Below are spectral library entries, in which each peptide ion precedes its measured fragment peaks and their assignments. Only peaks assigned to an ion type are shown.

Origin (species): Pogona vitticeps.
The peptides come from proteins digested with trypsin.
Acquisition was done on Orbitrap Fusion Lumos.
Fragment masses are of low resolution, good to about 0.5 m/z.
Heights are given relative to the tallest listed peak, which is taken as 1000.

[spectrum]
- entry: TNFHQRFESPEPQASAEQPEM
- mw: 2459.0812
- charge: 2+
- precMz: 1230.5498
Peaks
[376.3,333] y3
[486.4,110] y4-H2O
[687.5,96] b11²⁺
[784.6,105] b6
[800.2,150] b13²⁺
[835.5,137] b14²⁺
[879.2,117] b15²⁺
[914.5,133] b7-NH3
[979.1,223] b17²⁺
[1032.7,142] a8
[1043.3,444] b18²⁺
[1049.7,105] y18²⁺
[1060.6,384] b8
[1087.6,229] y10
[1119.6,115] a9
[1129.6,252] b9-H2O
[1147.6,335] b9
[1295.6,96] y12-H2O
[1313.7,138] y12
[1345.7,268] a11
[1355.7,142] b11-H2O
[1373.7,1000] b11
[1470.6,105] b12
[1598.7,214] b13
[1669.8,206] b14
[1756.8,114] b15
[1827.8,132] b16
[1956.8,310] b17
Estimated confidence: very high, 99%